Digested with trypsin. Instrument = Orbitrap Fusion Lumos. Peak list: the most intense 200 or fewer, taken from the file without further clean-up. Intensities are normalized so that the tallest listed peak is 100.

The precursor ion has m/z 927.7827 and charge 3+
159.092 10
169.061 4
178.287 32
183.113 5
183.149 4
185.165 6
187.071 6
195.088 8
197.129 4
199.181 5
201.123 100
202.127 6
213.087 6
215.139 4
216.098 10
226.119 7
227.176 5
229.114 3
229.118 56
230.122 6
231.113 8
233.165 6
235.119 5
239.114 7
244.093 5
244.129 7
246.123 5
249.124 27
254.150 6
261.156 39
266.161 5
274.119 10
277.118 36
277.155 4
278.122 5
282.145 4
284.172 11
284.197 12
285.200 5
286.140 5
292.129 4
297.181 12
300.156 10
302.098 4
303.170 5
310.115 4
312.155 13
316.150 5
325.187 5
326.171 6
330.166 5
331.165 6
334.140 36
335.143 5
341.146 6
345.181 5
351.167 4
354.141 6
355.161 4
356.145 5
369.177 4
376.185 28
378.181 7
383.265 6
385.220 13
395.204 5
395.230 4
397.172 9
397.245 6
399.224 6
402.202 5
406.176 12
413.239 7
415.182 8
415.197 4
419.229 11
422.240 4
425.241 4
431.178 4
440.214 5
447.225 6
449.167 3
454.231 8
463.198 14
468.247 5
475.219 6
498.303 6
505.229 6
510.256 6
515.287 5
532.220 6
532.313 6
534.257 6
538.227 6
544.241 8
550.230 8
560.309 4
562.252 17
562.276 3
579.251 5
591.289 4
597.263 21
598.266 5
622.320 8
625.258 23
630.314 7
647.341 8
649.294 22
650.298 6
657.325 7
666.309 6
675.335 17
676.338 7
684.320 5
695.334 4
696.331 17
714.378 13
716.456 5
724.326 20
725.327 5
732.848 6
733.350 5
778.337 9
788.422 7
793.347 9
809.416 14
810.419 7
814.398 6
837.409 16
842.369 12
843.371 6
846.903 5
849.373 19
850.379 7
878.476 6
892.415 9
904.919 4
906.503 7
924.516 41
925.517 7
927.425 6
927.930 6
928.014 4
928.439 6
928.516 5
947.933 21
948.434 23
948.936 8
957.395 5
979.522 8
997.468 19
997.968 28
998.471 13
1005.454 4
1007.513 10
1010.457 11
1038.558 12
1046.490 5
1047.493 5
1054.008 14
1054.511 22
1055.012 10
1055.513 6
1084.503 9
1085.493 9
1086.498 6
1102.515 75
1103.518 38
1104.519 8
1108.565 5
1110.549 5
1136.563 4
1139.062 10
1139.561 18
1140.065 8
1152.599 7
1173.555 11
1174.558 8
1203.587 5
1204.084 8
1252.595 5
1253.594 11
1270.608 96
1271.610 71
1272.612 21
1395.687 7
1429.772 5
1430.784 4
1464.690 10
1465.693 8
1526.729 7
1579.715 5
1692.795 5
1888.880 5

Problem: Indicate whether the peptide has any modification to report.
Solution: None to report.

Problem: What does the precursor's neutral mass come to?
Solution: Evaluating 3 × (m/z − 1.00728) gives 2780.326 Da.

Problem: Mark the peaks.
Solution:
y2 +NK: 261.156
y5 +SWD: 649.294
y6 +E: 778.337
y7 +A: 849.373
y10 +PGV: 1102.515
y11 +A: 1173.555
y12 +P: 1270.608
y14 +GH: 1464.690
y14²⁺: 732.848
y15 +D: 1579.715
y16 +L: 1692.795
y16²⁺: 846.903
y18²⁺ +SD: 947.933
y19²⁺ +V: 997.468
y20²⁺ +L: 1054.008
y22²⁺ +GL: 1139.062
b2 +DL: 229.118
b3 +F: 376.185
b4 +E: 505.229
b5 +G: 562.252
b6 +L: 675.335
b7 +L: 788.422
b22²⁺: 1110.549
b23²⁺ +W: 1203.587
y2-NH3: 244.129
y10-H2O: 1084.503
y10-NH3: 1085.493
y12-H2O: 1252.595
y13-H2O²⁺: 695.334
b5-H2O: 544.241
b6-H2O: 657.325
a2: 201.123
a5: 534.257
a6: 647.341
int EG-H2O: 169.061
int EG: 187.071
int GH: 195.088
int LL-CO: 199.181
int APG: 226.119
int LL: 227.176
int HP: 235.119
int SW-CO: 246.123
int FE-CO: 249.124
int PGV: 254.150
int SW: 274.119
int FE: 277.118
int EGL-H2O: 282.145
int GLL: 284.197
int LDG: 286.140
int EGL: 300.156
int DGH: 310.115
int SDL: 316.150
int APGV: 325.187
int FEG: 334.140
int GLLV: 383.265
int EGLL: 413.239
int PAPGV: 422.240
int SDLD: 431.178
int LFEG: 447.225
int PGVAE: 454.231
immonium W: 159.092
a2 M+1: 202.127
b2 M+1: 230.122
int FE M+1: 278.122
int GLL M+1: 285.200
int FEG M+1: 335.143
y5 M+1: 650.298
b6 M+1: 676.338
y14²⁺ M+1: 733.350
y7 M+1: 850.379
y18²⁺ M+1: 948.434
y18²⁺ M+2: 948.936
y19²⁺ M+1: 997.968
y19²⁺ M+2: 998.471
y20²⁺ M+1: 1054.511
y20²⁺ M+2: 1055.012
y20²⁺ M+3: 1055.513
y10-NH3 M+1: 1086.498
y10 M+1: 1103.518
y10 M+2: 1104.519
y22²⁺ M+1: 1139.561
y22²⁺ M+2: 1140.065
y11 M+1: 1174.558
b23²⁺ M+1: 1204.084
y12 M+1: 1271.610
y12 M+2: 1272.612
y14 M+1: 1465.693

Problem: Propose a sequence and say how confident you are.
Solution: DLFEGLLVSDLDGHPAPGVAESWDNK
Confidence: very strong, 99%

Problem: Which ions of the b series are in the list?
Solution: b2, b3, b4, b5, b6, b7, b22 and b23.

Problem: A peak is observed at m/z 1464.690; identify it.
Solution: The identity of the m/z 1464.690 peak is y14: the last 14 residues (GHPAPGVAESWDNK), charge 1+.